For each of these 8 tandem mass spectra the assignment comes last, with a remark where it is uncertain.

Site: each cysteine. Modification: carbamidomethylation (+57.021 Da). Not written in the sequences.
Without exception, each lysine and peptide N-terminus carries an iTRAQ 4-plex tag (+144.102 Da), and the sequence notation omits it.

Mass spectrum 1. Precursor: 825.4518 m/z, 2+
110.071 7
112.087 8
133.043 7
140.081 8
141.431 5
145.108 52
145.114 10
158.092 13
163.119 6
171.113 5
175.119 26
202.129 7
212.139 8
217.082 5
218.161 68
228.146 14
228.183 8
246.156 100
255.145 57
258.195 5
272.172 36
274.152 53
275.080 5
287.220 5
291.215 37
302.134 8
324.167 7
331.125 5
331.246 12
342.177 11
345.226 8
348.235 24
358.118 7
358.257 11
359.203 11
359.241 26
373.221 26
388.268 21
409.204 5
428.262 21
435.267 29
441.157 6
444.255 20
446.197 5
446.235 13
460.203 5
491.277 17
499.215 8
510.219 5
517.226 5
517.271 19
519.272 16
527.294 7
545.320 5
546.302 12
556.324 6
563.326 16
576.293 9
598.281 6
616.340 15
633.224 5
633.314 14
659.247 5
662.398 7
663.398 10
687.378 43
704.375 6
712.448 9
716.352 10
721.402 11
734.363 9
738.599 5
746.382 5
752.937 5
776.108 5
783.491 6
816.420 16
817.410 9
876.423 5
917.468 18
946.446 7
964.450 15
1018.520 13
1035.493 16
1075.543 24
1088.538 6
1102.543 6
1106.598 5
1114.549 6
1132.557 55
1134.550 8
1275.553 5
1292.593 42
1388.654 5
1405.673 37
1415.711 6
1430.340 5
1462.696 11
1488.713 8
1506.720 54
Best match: EVATNSELVQSGK (confidence 0.99)
Fragment matches: 291.215: y1 +K, 348.235: y2 +G, 435.267: y3 +S, 563.326: y4 +Q, 662.398: y5 +V, 274.152: b1 +E, 373.221: b2 +V, 444.255: b3 +A, 746.382: b6 +TNS, 545.320: y4-H2O, 546.302: y4-NH3, 527.294: b4-H2O, 246.156: a1, 345.226: a2, 331.125: internal NSE, 145.108: intact tag

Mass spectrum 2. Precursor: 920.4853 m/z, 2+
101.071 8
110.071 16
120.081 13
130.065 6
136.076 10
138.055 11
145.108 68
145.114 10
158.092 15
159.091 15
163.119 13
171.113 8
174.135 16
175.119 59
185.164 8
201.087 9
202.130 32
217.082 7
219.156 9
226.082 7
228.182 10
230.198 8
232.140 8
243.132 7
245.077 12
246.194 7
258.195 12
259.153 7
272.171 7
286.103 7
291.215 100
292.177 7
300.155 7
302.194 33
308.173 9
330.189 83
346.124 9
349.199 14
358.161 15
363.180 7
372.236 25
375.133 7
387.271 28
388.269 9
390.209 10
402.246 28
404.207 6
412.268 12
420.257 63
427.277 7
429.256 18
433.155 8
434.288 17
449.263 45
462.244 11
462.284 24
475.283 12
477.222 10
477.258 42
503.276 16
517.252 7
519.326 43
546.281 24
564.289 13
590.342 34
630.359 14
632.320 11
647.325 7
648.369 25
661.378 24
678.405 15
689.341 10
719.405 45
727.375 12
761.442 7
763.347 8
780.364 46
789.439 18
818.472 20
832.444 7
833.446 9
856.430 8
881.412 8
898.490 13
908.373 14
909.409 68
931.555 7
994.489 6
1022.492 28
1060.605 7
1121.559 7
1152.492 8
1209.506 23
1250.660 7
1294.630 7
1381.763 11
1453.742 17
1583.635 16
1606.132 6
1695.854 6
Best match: GQFSTDELVAEVEK (confidence 0.99)
Fragment matches: 291.215: y1 +K, 420.257: y2 +E, 519.326: y3 +V, 648.369: y4 +E, 719.405: y5 +A, 818.472: y6 +V, 931.555: y7 +L, 1060.605: y8 +E, 202.130: b1 +G, 330.189: b2 +Q, 477.258: b3 +F, 564.289: b4 +S, 780.364: b6 +TD, 909.409: b7 +E, 1022.492: b8 +L, 1121.559: b9 +V, 402.246: y2-H2O, 630.359: y4-H2O, 546.281: b4-H2O, 647.325: b5-H2O, 174.135: a1, 302.194: a2, 449.263: a3, 881.412: a7, 994.489: a8, 171.113: internal VA, 201.087: internal AE, 217.082: internal TD, 243.132: internal EL, 245.077: internal DE, 300.155: internal VAE, 346.124: internal TDE, 358.161: internal DEL, 433.155: internal STDE, 101.071: Q immonium, 120.081: F immonium, 145.108: intact tag

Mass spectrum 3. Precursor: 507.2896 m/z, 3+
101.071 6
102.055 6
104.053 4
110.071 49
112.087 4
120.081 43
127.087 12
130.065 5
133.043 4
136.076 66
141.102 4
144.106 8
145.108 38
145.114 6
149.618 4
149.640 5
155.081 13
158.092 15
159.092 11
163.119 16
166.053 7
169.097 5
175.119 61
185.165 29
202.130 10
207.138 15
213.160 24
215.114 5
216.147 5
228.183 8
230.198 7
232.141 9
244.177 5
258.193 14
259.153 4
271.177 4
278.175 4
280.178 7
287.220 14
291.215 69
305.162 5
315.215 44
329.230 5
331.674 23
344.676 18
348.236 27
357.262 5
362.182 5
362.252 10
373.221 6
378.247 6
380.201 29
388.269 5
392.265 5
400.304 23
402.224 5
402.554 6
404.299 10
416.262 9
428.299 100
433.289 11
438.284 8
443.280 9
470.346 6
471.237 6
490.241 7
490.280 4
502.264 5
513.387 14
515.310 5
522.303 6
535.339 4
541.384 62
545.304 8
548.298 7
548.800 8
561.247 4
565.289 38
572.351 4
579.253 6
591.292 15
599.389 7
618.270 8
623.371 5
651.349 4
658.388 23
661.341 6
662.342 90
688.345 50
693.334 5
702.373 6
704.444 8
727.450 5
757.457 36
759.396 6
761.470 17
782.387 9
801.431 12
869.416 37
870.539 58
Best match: GILLYGPPGCGK (confidence 0.99)
Fragment matches: 291.215: y1 +K, 348.236: y2 +G, 565.289: y4 +GC, 662.342: y5 +P, 331.674: y5++, 759.396: y6 +P, 380.201: y6++, 490.241: y8++ +YG, 402.554: y10+++ +LL, 202.130: b1 +G, 315.215: b2 +I, 428.299: b3 +L, 541.384: b4 +L, 704.444: b5 +Y, 761.470: b6 +G, 287.220: a2, 400.304: a3, 513.387: a4, 133.043: C(cam) immonium, 136.076: Y immonium, 145.108: intact tag

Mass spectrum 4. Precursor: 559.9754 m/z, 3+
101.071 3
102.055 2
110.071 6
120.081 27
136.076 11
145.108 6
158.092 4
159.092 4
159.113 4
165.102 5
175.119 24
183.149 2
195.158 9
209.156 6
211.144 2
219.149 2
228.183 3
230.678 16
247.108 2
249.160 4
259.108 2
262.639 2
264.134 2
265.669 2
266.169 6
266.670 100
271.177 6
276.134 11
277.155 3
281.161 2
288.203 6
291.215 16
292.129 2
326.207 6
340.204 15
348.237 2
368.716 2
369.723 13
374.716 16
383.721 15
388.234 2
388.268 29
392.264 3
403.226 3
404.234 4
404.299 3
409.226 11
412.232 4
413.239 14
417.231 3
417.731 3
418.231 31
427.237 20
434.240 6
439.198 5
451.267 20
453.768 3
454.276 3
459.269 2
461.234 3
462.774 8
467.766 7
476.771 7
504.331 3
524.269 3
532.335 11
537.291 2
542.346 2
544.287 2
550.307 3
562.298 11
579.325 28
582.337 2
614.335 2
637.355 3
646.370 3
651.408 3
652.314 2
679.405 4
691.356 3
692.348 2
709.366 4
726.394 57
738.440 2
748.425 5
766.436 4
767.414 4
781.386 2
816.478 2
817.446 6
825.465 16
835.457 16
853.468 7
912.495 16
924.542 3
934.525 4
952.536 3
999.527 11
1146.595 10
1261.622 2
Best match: KDFSSVFQYLR (confidence 0.99)
Fragment matches: 175.119: y1 +R, 288.203: y2 +L, 451.267: y3 +Y, 579.325: y4 +Q, 726.394: y5 +F, 825.465: y6 +V, 413.239: y6++, 912.495: y7 +S, 999.527: y8 +S, 1146.595: y9 +F, 1261.622: y10 +D, 209.156: b1++ +K, 532.335: b2 +D, 266.670: b2++, 679.405: b3 +F, 340.204: b3++, 766.436: b4 +S, 383.721: b4++, 853.468: b5 +S, 427.237: b5++, 952.536: b6 +V, 476.771: b6++, 550.307: b7++ +F, 614.335: b8++ +Q, 158.092: y1-NH3, 271.177: y2-NH3, 434.240: y3-NH3, 562.298: y4-NH3, 709.366: y5-NH3, 748.425: b4-H2O, 374.716: b4-H2O++, 835.457: b5-H2O, 418.231: b5-H2O++, 934.525: b6-H2O, 467.766: b6-H2O++, 651.408: a3, 738.440: a4, 924.542: a6, 249.160: internal YL-CO, 264.134: internal QY-CO, 276.134: internal FQ, 277.155: internal YL, 292.129: internal QY, 439.198: internal FQY, 101.071: Q immonium, 120.081: F immonium, 136.076: Y immonium, 145.108: intact tag

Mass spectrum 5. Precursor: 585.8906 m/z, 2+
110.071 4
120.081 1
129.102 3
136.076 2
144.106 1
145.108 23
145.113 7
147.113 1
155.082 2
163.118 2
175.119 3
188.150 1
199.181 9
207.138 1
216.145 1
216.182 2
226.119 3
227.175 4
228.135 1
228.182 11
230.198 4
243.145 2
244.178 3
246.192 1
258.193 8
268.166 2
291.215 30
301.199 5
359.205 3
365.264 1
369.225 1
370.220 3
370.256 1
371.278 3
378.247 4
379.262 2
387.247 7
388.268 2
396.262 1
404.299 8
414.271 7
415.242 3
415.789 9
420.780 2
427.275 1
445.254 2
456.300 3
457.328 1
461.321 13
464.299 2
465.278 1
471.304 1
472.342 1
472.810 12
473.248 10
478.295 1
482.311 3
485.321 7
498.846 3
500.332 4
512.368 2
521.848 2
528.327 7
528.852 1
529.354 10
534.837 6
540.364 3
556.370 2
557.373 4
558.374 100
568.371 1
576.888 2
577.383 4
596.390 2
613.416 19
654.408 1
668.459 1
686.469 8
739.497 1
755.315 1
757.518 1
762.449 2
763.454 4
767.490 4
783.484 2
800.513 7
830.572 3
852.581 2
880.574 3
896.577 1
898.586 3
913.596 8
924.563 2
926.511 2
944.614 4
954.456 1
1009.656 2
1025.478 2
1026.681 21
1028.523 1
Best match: LLELLPGK (confidence 0.50); LLELPLGK (confidence 0.15); none of these (confidence 0.35)
The order of two neighbouring residues is in doubt.
Fragment matches (best match): 291.215: y1 +K, 558.374: y4 +LPG, 800.513: y6 +EL, 913.596: y7 +L, 258.193: b1 +L, 371.278: b2 +L, 500.332: b3 +E, 613.416: b4 +L, 880.574: b7 +LPG, 540.364: y4-H2O, 783.484: y6-NH3, 896.577: y7-NH3, 482.311: b3-H2O, 230.198: a1, 576.888: parent-H2O++, 577.383: parent-NH3++, 268.166: internal LPG

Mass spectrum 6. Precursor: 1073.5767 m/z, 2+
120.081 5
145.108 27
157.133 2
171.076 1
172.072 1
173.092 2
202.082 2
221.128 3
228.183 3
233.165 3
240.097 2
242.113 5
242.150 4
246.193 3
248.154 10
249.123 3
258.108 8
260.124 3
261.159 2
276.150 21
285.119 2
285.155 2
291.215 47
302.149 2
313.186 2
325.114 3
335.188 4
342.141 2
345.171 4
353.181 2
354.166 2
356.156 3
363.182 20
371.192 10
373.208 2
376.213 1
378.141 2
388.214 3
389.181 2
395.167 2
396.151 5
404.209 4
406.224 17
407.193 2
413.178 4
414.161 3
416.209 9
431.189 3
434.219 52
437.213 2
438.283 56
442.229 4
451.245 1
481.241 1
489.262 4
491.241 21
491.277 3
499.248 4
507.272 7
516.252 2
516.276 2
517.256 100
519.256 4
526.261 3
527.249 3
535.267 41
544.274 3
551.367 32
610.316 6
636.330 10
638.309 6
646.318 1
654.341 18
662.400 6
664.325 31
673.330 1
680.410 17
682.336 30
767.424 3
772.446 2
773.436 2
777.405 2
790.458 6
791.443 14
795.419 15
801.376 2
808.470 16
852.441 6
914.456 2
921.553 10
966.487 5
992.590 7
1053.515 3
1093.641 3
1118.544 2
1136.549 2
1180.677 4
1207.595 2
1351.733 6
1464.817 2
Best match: MSATFIGNSTAIQELFK (confidence 0.98)
Fragment matches: 291.215: y1 +K, 438.283: y2 +F, 551.367: y3 +L, 680.410: y4 +E, 808.470: y5 +Q, 921.553: y6 +I, 992.590: y7 +A, 1093.641: y8 +T, 1180.677: y9 +S, 1351.733: y11 +GN, 1464.817: y12 +I, 276.150: b1 +M, 363.182: b2 +S, 434.219: b3 +A, 535.267: b4 +T, 682.336: b5 +F, 795.419: b6 +I, 852.441: b7 +G, 966.487: b8 +N, 1053.515: b9 +S, 662.400: y4-H2O, 790.458: y5-H2O, 791.443: y5-NH3, 345.171: b2-H2O, 416.209: b3-H2O, 517.256: b4-H2O, 664.325: b5-H2O, 777.405: b6-H2O, 1136.549: b10-H2O, 1207.595: b11-H2O, 248.154: a1, 335.188: a2, 406.224: a3, 507.272: a4, 654.341: a5, 767.424: a6, 172.072: internal GN, 173.092: internal AT, 202.082: internal NS, 221.128: internal TF-CO, 233.165: internal FI-CO, 240.097: internal QE-H2O, 242.113: internal SAT-H2O, 242.150: internal IQ, 249.123: internal TF, 258.108: internal QE, 260.124: internal SAT, 261.159: internal FI, 285.155: internal IGN, 313.186: internal AIQ, 353.181: internal IQE-H2O, 371.192: internal IQE, 373.208: internal STAI, 407.193: internal SATF, 442.229: internal AIQE, 120.081: F immonium, 145.108: intact tag

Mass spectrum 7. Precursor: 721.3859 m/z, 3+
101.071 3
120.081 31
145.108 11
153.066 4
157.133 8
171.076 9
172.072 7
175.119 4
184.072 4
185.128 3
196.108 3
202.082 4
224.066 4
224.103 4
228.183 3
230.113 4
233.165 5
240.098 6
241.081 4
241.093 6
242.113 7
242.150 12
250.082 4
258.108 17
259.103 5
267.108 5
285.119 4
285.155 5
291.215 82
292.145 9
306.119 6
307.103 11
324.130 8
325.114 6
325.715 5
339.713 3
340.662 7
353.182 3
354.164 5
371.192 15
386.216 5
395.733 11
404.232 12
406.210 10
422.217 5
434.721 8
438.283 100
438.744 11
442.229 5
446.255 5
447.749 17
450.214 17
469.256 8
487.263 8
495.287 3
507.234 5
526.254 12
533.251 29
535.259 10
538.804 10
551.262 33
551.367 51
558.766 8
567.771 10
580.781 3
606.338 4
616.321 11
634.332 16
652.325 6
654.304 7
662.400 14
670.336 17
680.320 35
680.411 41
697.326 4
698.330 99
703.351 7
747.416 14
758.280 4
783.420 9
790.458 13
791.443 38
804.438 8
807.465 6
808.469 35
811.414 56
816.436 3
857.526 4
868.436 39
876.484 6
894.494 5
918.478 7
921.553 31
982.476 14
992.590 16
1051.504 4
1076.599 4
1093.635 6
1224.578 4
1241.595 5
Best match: M(ox)ASTFIGNSTAIQELFK (confidence 0.50); M(ox)SATFIGNSTAIQELFK (confidence 0.30); MSSTFIGNSTAIQELFK (confidence 0.05)
The fragments do not clearly separate these candidates.
Fragment matches (best match): 291.215: y1 +K, 438.283: y2 +F, 551.367: y3 +L, 680.411: y4 +E, 808.469: y5 +Q, 921.553: y6 +I, 992.590: y7 +A, 1093.635: y8 +T, 292.145: b1 +M(ox), 450.214: b3 +AS, 551.262: b4 +T, 698.330: b5 +F, 811.414: b6 +I, 868.436: b7 +G, 982.476: b8 +N, 1241.595: b11 +STA, 662.400: y4-H2O, 790.458: y5-H2O, 791.443: y5-NH3, 395.733: y5-H2O++, 538.804: y8-NH3++, 386.216: b3-CH4SO, 487.263: b4-CH4SO, 533.251: b4-H2O, 634.332: b5-CH4SO, 680.320: b5-H2O, 747.416: b6-CH4SO, 804.438: b7-CH4SO, 918.478: b8-CH4SO, 1051.504: b9-H2O, 1224.578: b11-NH3, 422.217: a3, 670.336: a5, 783.420: a6, 157.133: internal AI-CO, 172.072: internal GN, 184.072: internal NS-H2O, 185.128: internal AI, 202.082: internal NS, 230.113: internal QE-CO, 240.098: internal QE-H2O, 241.093: internal GNS-H2O, 242.150: internal IQ, 258.108: internal QE, 259.103: internal GNS, 285.155: internal IGN, 353.182: internal IQE-H2O, 371.192: internal IQE, 442.229: internal AIQE, 101.071: Q immonium, 120.081: F immonium, 145.108: intact tag

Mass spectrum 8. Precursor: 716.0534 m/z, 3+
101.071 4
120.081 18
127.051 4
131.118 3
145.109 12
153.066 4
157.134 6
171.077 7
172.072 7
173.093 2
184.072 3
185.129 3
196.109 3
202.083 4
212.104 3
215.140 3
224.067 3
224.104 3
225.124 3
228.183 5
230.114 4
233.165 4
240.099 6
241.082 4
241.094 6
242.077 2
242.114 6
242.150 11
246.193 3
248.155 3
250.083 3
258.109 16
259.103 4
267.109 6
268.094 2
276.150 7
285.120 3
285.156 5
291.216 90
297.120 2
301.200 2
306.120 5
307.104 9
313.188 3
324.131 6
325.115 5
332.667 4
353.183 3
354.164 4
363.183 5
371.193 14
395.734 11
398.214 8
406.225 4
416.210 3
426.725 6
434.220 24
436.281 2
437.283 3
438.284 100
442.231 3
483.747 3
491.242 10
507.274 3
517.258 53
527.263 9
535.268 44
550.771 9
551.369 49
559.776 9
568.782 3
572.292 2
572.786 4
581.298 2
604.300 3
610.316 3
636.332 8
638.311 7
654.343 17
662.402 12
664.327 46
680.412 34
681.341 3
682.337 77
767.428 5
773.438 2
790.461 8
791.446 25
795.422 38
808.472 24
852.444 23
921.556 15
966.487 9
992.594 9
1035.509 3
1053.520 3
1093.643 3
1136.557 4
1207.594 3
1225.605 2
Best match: MSATFIGNSTAIQELFK (confidence 0.90); MASTFIGNSTAIQELFK (confidence 0.10)
The fragments do not clearly separate these candidates.
Fragment matches (best match): 291.216: y1 +K, 438.284: y2 +F, 551.369: y3 +L, 680.412: y4 +E, 808.472: y5 +Q, 921.556: y6 +I, 992.594: y7 +A, 1093.643: y8 +T, 276.150: b1 +M, 363.183: b2 +S, 434.220: b3 +A, 535.268: b4 +T, 682.337: b5 +F, 795.422: b6 +I, 852.444: b7 +G, 966.487: b8 +N, 1053.520: b9 +S, 1225.605: b11 +TA, 662.402: y4-H2O, 790.461: y5-H2O, 791.446: y5-NH3, 395.734: y5-H2O++, 416.210: b3-H2O, 517.258: b4-H2O, 664.327: b5-H2O, 1035.509: b9-H2O, 1136.557: b10-H2O, 1207.594: b11-H2O, 248.155: a1, 406.225: a3, 507.274: a4, 654.343: a5, 767.428: a6, 157.134: internal AI-CO, 172.072: internal GN, 173.093: internal AT, 184.072: internal NS-H2O, 185.129: internal AI, 202.083: internal NS, 230.114: internal QE-CO, 240.099: internal QE-H2O, 241.094: internal GNS-H2O, 242.150: internal IQ, 258.109: internal QE, 259.103: internal GNS, 285.156: internal IGN, 313.188: internal AIQ, 353.183: internal IQE-H2O, 371.193: internal IQE, 442.231: internal AIQE, 101.071: Q immonium, 120.081: F immonium, 145.109: intact tag

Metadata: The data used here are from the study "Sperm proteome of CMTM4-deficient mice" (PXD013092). The sample was taken from Mus musculus. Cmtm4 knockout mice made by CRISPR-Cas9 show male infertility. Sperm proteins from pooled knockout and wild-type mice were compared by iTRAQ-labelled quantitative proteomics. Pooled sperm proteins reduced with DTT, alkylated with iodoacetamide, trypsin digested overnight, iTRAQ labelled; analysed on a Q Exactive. The sample: material: sperm; itraq mix: Cmtm4 knockout and wild type. The protease here was trypsin. The mass spectrometer was Q Exactive.